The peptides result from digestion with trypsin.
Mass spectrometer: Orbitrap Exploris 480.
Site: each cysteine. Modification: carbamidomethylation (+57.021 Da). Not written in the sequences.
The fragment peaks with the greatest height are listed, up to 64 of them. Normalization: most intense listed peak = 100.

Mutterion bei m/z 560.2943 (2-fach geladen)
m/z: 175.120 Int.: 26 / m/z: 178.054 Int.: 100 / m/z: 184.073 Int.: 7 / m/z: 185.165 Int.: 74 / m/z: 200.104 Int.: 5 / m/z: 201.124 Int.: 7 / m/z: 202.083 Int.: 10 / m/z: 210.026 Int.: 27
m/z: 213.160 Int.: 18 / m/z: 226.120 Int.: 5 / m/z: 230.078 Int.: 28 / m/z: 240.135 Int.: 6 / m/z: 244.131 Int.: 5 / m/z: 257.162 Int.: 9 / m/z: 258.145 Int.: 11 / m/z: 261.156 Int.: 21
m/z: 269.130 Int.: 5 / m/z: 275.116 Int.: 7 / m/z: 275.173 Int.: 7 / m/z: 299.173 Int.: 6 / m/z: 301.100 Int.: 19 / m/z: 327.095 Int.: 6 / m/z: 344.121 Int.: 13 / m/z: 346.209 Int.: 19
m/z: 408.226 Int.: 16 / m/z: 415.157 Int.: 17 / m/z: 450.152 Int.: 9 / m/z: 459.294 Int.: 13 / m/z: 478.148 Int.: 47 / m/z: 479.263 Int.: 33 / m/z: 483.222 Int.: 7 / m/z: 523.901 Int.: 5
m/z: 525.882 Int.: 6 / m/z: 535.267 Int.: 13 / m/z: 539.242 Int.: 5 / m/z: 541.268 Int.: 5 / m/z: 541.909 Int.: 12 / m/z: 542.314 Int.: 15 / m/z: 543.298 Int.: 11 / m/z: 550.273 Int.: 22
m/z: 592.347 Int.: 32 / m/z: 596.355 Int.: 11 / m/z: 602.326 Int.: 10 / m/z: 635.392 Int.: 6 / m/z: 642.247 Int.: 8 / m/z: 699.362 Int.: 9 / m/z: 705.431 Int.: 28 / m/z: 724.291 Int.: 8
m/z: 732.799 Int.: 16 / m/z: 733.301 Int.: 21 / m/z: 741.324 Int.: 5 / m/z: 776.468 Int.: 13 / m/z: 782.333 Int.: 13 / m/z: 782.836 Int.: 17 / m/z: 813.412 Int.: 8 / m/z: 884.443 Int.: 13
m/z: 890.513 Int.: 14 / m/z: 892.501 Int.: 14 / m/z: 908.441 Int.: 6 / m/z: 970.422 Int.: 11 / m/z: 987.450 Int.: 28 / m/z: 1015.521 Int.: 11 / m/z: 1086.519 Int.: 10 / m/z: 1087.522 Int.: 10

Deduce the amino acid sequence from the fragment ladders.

Since the precursor at m/z 560.2943 has charge 2+, its neutral mass is 1118.574 Da.

In the y series, reading runs from the C-terminus and begins at water plus a proton (19.018):
y2 261.156: +242.138 = a gap that fits E + L/I, or K + N (order open)
y3 408.226: +147.070 = F
y4 479.263: +71.037 = A
y5 592.347: +113.084 = L/I
y6 705.431: +113.084 = L/I
y7 776.468: +71.037 = A
y8 890.513: +114.045 = N
Between the last y ion and the whole peptide (MH+): 229.07 = a gap that fits D + N (order open)

Starting from a proton (1.007), the b series reads from the N-terminus:
b2 230.078: +229.071 = a gap that fits D + N (order open)
b3 344.121: +114.043 = N
b4 415.157: +71.036 = A

Reading, N- to C-terminus: [229.071]NALLAF[242.138] (unresolved stretches are given as masses). Read L as L or I.

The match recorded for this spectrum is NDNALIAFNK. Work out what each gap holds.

Gap 229.071 -> ND (229.070)
Gap 242.138 -> NK (242.138)
Whole peptide: calculated 1118.572 Da, measured 1118.574.

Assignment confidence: 0.99
Ion assignments: 202.083 is a2, 230.078 is b2, 244.131 is y2-NH3, 261.156 is y2, 299.173 is int(NAL), 327.095 is b3-NH3, 344.121 is b3, 408.226 is y3, 415.157 is b4, 479.263 is y4, 592.347 is y5, 705.431 is y6, 776.468 is y7, 890.513 is y8